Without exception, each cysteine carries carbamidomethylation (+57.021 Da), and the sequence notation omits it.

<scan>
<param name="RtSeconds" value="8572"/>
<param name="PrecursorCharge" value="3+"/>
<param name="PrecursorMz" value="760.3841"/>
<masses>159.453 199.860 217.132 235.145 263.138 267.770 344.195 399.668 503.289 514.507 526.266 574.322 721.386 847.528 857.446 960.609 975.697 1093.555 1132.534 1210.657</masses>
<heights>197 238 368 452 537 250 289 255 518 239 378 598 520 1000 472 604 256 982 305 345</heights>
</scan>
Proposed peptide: EAPFVLEASEIGSDLFAGVEAK (60%)
Marked peaks:
m/z 503.289: y5
m/z 574.322: y6
m/z 721.386: y7
m/z 1093.555: y11
m/z 857.446: b8
m/z 526.266: b5-H2O

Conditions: Biological source: Homo sapiens. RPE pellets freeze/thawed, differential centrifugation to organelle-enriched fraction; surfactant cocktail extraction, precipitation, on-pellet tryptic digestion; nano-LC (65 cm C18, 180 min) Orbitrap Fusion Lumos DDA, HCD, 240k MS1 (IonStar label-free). Experimental condition: material: retinal pigment epithelium, organelle-enriched fraction; clinical group: no AMD (Minnesota Grading System stage 1). The sample was digested using trypsin. Instrument: Orbitrap Fusion Lumos.